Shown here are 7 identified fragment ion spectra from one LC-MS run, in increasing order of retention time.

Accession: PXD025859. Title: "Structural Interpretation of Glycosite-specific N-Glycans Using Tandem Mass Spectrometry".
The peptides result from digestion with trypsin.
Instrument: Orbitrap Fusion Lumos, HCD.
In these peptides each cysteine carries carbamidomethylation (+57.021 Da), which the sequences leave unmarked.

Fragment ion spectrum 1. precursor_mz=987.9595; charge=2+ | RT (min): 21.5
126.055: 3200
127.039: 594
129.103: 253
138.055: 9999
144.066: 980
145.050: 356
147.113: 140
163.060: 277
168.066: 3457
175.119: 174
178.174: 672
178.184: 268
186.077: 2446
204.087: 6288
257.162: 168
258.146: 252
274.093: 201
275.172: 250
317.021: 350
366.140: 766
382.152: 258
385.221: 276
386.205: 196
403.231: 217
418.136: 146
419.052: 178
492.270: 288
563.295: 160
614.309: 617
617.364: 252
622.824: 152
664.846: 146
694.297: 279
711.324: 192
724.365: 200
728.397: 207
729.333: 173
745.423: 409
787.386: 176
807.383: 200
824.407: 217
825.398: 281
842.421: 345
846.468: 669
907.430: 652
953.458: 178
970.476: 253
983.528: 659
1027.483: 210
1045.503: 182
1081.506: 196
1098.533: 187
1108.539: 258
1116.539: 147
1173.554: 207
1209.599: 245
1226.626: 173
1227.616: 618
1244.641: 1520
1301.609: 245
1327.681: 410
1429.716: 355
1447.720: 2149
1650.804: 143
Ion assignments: 147.113 (y1 +K) | 275.172 (y2 +Q) | 403.231 (y3 +Q) | 617.364 (y5 +TI) | 745.423 (y6 +Q) | 846.468 (y7 +T) | 983.528 (y8 +H) | 492.270 (y8++) | 729.333 (b6) | 842.421 (b7 +I) | 970.476 (b8 +Q) | 1098.533 (b9 +Q) | 129.103 (y1-H2O) | 257.162 (y2-H2O) | 258.146 (y2-NH3) | 385.221 (y3-H2O) | 386.205 (y3-NH3) | 728.397 (y6-NH3) | 382.152 (b3-NH3) | 711.324 (b6-H2O) | 824.407 (b7-H2O) | 825.398 (b7-NH3) | 953.458 (b8-NH3) | 1081.506 (b9-NH3) | 138.055 (HexNAc fragment) | 144.066 (HexNAc fragment) | 168.066 (HexNAc-2H2O) | 186.077 (HexNAc-H2O) | 204.087 (HexNAc) | 366.140 (HexHexNAc) | 622.824 (Y0++) | 724.365 (Y1++) | 1244.641 (Y0) | 1447.720 (Y1) | 1650.804 (Y2)
Proposed peptide: FN[Glycan:HexNAc2Hex2]HTQTIQQK
Confidence in the match: probable
Modified residues: an N-glycan of composition HexNAc2Hex2 on N2
Theoretical neutral mass: 1973.8953 Da
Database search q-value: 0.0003

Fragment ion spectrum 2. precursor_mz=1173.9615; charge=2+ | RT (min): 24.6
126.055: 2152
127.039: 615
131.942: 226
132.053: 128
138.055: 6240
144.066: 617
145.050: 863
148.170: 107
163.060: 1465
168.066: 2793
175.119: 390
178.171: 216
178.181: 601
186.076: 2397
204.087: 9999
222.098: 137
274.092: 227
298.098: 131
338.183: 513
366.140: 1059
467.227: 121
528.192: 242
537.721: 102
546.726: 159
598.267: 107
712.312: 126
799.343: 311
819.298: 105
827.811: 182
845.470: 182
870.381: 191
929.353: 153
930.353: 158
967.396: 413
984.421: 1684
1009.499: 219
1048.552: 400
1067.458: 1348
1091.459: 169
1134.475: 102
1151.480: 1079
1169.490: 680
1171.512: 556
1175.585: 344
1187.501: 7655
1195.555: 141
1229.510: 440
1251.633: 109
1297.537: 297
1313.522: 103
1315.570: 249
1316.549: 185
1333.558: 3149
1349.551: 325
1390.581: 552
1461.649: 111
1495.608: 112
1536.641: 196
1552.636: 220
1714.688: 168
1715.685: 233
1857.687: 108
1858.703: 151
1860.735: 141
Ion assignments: 175.119 (y1 +R) | 338.183 (y2 +Y) | 467.227 (y3 +E) | 598.267 (y4 +M) | 712.312 (y5 +N) | 799.343 (y6 +S) | 870.381 (y7 +A) | 138.055 (HexNAc fragment) | 144.066 (HexNAc fragment) | 168.066 (HexNAc-2H2O) | 186.076 (HexNAc-H2O) | 204.087 (HexNAc) | 366.140 (HexHexNAc) | 528.192 (Hex2HexNAc) | 984.421 (Y0) | 1187.501 (Y1) | 1333.558 (Y1+Fuc) | 1390.581 (Y2) | 1536.641 (Y2+Fuc) | 1552.636 (Y3) | 1714.688 (Y4) | 1715.685 (Y4 isotope)
Proposed peptide: N[Glycan:HexNAc2Hex5Fuc1]ASNMEYR
Confidence in the match: probable
Modified residues: an N-glycan of composition HexNAc2Hex5Fuc1 on N1
Theoretical neutral mass: 2345.8939 Da
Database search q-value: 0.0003

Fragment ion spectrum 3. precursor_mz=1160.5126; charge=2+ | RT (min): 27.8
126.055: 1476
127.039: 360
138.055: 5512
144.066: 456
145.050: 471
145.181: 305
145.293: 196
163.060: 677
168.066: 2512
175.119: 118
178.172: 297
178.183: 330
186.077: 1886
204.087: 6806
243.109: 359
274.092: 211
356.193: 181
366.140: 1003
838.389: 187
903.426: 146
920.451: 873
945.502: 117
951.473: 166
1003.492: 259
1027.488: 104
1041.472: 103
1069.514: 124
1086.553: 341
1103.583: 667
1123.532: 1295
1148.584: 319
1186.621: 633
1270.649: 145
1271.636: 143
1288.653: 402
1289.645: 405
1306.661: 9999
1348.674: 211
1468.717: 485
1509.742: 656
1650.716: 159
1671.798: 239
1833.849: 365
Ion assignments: 175.119 (y1 +R) | 243.109 (b3 +GGQ) | 356.193 (b4 +I) | 138.055 (HexNAc fragment) | 144.066 (HexNAc fragment) | 168.066 (HexNAc-2H2O) | 186.077 (HexNAc-H2O) | 204.087 (HexNAc) | 366.140 (HexHexNAc) | 1103.583 (Y0) | 1306.661 (Y1) | 1509.742 (Y2) | 1671.798 (Y3) | 1833.849 (Y4)
Proposed peptide: GGQILTGN[Glycan:HexNAc2Hex5]STR
Confidence in the match: probable
Modified residues: an N-glycan of composition HexNAc2Hex5 on N8
Theoretical neutral mass: 2318.9960 Da
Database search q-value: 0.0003
Protein: CUB and sushi domain-containing protein 1 (Csmd1, Q923L3)

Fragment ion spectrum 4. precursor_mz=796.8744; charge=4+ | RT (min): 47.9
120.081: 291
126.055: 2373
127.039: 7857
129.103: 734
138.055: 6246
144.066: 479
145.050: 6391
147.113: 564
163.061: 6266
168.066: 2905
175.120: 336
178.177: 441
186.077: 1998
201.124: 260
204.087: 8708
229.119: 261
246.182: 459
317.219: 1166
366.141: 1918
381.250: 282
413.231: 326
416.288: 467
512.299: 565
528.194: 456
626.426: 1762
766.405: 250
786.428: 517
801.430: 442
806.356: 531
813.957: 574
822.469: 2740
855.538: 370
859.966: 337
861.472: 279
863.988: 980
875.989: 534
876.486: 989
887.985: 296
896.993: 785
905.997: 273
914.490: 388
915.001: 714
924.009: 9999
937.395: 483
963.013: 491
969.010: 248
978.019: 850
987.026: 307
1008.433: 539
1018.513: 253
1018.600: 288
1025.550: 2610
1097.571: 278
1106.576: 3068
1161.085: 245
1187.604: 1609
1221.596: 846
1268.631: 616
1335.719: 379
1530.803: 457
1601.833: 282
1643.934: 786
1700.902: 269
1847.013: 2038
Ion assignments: 147.113 (y1 +K) | 246.182 (y2 +V) | 317.219 (y3 +A) | 416.288 (y4 +V) | 626.426 (y6 +PL) | 855.538 (y8 +TQ) | 1018.600 (y9 +Y) | 413.231 (b3 +KFH) | 512.299 (b4 +V) | 1018.513 (b8) | 129.103 (y1-H2O) | 138.055 (HexNAc fragment) | 144.066 (HexNAc fragment) | 168.066 (HexNAc-2H2O) | 186.077 (HexNAc-H2O) | 204.087 (HexNAc) | 366.141 (HexHexNAc) | 528.194 (Hex2HexNAc) | 822.469 (Y0++) | 924.009 (Y1++) | 1025.550 (Y2++) | 1106.576 (Y3++) | 1187.604 (Y4++) | 1268.631 (Y5++) | 1643.934 (Y0) | 1847.013 (Y1) | 381.250 (int PLVA) | 120.081 (F immonium)
Proposed peptide: KFHVN[Glycan:HexNAc2Hex7]YTQPLVAVK
Confidence in the match: probable
Modified residues: an N-glycan of composition HexNAc2Hex7 on N5
Theoretical neutral mass: 3183.4480 Da
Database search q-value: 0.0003

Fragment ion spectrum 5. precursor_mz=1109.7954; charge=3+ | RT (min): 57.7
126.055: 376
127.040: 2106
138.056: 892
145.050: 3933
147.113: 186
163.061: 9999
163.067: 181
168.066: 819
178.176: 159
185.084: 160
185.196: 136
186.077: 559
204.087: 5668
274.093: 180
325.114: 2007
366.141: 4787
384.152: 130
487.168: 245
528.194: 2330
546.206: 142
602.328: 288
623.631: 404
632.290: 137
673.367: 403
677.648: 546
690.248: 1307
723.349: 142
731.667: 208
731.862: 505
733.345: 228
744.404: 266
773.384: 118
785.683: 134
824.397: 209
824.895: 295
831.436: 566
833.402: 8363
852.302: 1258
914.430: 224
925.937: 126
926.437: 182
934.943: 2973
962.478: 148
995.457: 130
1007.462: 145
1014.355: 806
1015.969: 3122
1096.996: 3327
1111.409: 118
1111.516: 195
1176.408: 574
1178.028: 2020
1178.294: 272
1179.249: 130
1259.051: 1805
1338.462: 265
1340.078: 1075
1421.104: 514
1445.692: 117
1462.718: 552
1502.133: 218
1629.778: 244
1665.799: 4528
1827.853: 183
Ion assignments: 147.113 (y1 +K) | 602.328 (y5) | 673.367 (y6 +A) | 744.404 (y7 +A) | 831.436 (y8 +S) | 962.478 (y9 +M) | 632.290 (b5) | 138.056 (HexNAc fragment) | 168.066 (HexNAc-2H2O) | 186.077 (HexNAc-H2O) | 204.087 (HexNAc) | 366.141 (HexHexNAc) | 528.194 (Hex2HexNAc) | 623.631 (Y2+++) | 677.648 (Y3+++) | 731.667 (Y4+++) | 731.862 (Y0++) | 785.683 (Y5+++) | 833.402 (Y1++) | 934.943 (Y2++) | 1015.969 (Y3++) | 1096.996 (Y4++) | 1178.028 (Y5++) | 1462.718 (Y0) | 1665.799 (Y1)
Proposed peptide: SLWNMSAANNNIK, glycosylated (about 1865 Da of glycan, composition uncertain)
Confidence in the match: probable

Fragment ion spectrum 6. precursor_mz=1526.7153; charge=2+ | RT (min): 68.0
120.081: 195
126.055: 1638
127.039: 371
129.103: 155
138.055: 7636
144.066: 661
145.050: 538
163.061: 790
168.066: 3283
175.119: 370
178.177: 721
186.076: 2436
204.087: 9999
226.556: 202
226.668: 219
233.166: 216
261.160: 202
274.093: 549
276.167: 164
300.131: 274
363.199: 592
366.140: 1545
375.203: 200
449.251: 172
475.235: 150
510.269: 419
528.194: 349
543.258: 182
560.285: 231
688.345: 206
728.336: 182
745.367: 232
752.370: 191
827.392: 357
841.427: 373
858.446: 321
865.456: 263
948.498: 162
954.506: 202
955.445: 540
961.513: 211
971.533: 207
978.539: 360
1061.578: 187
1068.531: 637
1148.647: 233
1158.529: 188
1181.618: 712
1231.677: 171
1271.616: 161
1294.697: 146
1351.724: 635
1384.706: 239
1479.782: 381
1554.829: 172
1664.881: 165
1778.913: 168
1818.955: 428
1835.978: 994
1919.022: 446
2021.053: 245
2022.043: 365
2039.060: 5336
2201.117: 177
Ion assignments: 175.119 (y1 +R) | 276.167 (y2 +T) | 363.199 (y3 +S) | 510.269 (y4 +F) | 752.370 (y6 +QN) | 865.456 (y7 +I) | 978.539 (y8 +I) | 1148.647 (y10 +GI) | 261.160 (b2 +LF) | 375.203 (b3 +N) | 560.285 (b5 +GQ) | 688.345 (b6 +Q) | 745.367 (b7 +G) | 858.446 (b8 +I) | 971.533 (b9 +I) | 961.513 (y8-NH3) | 543.258 (b5-NH3) | 728.336 (b7-NH3) | 841.427 (b8-NH3) | 954.506 (b9-NH3) | 233.166 (a2) | 138.055 (HexNAc fragment) | 144.066 (HexNAc fragment) | 168.066 (HexNAc-2H2O) | 186.076 (HexNAc-H2O) | 204.087 (HexNAc) | 366.140 (HexHexNAc) | 528.194 (Hex2HexNAc) | 1835.978 (Y0) | 2039.060 (Y1) | 300.131 (int NGQ) | 120.081 (F immonium)
Proposed peptide: LFNGQQGIIIQNFSTR, glycosylated (about 1216 Da of glycan, composition uncertain)
Confidence in the match: probable

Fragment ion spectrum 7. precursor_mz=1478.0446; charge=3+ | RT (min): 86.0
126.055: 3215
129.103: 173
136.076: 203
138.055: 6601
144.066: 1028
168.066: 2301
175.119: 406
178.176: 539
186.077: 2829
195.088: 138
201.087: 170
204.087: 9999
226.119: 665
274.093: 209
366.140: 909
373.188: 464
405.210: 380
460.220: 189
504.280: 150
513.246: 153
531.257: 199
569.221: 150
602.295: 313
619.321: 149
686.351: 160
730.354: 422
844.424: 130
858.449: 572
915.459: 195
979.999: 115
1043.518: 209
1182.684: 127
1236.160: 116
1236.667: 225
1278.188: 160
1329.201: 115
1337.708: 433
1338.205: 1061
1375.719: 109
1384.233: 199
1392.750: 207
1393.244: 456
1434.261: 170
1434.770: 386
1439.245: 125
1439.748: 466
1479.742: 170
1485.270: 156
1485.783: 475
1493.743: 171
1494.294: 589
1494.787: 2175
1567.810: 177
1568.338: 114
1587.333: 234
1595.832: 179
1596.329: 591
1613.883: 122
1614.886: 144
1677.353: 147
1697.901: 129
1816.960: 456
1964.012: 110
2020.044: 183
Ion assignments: 175.119 (y1 +R) | 405.210 (y3 +TE) | 504.280 (y4 +V) | 1613.883 (y14) | 1236.160 (y22++) | 201.087 (b2 +EA) | 686.351 (b6) | 844.424 (b8 +SA) | 915.459 (b9 +A) | 1043.518 (b10 +Q) | 138.055 (HexNAc fragment) | 144.066 (HexNAc fragment) | 168.066 (HexNAc-2H2O) | 186.077 (HexNAc-H2O) | 204.087 (HexNAc) | 366.140 (HexHexNAc) | 1392.750 (Y0++) | 1494.294 (Y1++) | 1595.832 (Y2++) | 226.119 (int PQ) | 373.188 (int PQF) | 460.220 (int PQFS) | 531.257 (int PQFSA) | 602.295 (int PQFSAA) | 1236.667 (y22++ isotope) | 1393.244 (Y0++ isotope) | 1596.329 (Y2++ isotope) | 1614.886 (y14 isotope)
Proposed peptide: EAIPQFSAAQKPLLSLEETLNVTER plus an N-glycan near 1648 Da; its composition is open
Confidence in the match: probable